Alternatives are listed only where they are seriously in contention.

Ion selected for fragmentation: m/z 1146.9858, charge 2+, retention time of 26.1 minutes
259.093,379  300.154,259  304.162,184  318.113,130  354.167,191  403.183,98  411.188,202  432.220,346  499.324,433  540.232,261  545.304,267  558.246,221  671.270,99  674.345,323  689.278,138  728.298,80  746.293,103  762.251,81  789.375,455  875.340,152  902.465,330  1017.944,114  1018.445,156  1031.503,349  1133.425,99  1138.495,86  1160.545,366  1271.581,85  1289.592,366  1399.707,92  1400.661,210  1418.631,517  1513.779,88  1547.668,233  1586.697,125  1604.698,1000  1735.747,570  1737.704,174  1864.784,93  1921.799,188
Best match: EELGEMGEEEEELDELQER 99%
PTMs: none
Formula: C92H145N23O43S
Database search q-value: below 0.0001
Fragment annotation:
259.093 → b2
300.154 → internal-ELG
304.162 → y2
318.113 → internal-GEM
354.167 → b3-H2O
411.188 → b4-H2O
432.220 → y3
540.232 → b5-H2O
545.304 → y4
558.246 → b5
671.270 → b6-H2O
674.345 → y5
689.278 → b6
728.298 → b7-H2O
746.293 → b7
789.375 → y6
875.340 → b8
902.465 → y7
1017.944 → y17++
1018.445 → y17++ M+1
1031.503 → y8
1133.425 → b10
1160.545 → y9
1271.581 → y10-H2O
1289.592 → y10
1418.631 → y11
1547.668 → y12
1586.697 → y13-H2O
1604.698 → y13
1735.747 → y14
1864.784 → y15
1921.799 → y16

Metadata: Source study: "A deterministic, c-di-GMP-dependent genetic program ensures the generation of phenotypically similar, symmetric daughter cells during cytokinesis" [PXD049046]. Sample source (organism): Myxococcus xanthus. Sample details: material: cells; treatment: biotin 100 µM and cephalexin 35 µg/ml; time: 4 h; medium: 1% CTT liquid medium; extract: streptavidin enrichment of biotinylated proteins, on-bead tryptic digest. Digest: trypsin. Acquisition: HCD on Orbitrap Exploris 480.